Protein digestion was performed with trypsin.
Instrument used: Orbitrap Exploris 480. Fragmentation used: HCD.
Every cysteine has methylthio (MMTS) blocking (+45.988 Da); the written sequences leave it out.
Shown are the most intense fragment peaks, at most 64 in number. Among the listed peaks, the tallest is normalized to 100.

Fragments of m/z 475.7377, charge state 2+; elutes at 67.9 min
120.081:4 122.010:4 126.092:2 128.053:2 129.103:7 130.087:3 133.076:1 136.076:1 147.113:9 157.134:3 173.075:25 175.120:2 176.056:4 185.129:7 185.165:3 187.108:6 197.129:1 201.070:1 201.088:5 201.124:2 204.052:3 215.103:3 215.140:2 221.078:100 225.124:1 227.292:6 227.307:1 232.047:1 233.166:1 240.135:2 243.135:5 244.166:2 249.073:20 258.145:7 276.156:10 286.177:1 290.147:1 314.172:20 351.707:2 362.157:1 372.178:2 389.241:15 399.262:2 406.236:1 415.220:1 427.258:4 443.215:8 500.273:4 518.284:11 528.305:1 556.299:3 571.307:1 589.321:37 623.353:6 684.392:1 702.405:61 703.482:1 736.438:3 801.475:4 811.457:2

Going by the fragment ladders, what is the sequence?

In neutral form, the 2+ precursor at m/z 475.7377 has a mass of 949.461 Da.

The y series goes from the C-terminus, and its starting value is water plus a proton (19.018):
y1 147.113: +128.095 = K
y2 276.156: +129.043 = E
y3 389.241: +113.085 = L/I
y4 518.284: +129.043 = E
y5 589.321: +71.037 = A
y6 702.405: +113.084 = L/I
y7 801.475: +99.070 = V
Intact peptide (MH+) less the final y ion: 148.99 = C(+45.99)

b ladder as read from the N-terminus, with a proton (1.007) as the base:
b2 249.073: +248.066 = a gap that could be C(+45.99) + V, or M(+15.99) + T
b3 362.157: +113.084 = L/I

Matched to CVIAELEK, 949.461 Da calc. Telling L from I takes more than these masses.

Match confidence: confident
Marked peaks: 122.010: a1, 129.103: y1-H2O, 130.087: y1-NH3, 147.113: y1, 157.134: IA-CO internal, 185.129: IA internal, 201.088: AE internal, 215.140: EL-CO internal, 221.078: a2, 225.124: EL-H2O internal, 243.135: EL internal, 249.073: b2, 258.145: y2-H2O, 276.156: y2, 314.172: IAE internal, 351.707: y6++, 362.157: b3, 372.178: ELE internal, 389.241: y3, 427.258: IAEL internal, 443.215: AELE internal, 500.273: y4-H2O, 518.284: y4, 571.307: y5-H2O, 589.321: y5, 684.392: y6-H2O, 702.405: y6, 801.475: y7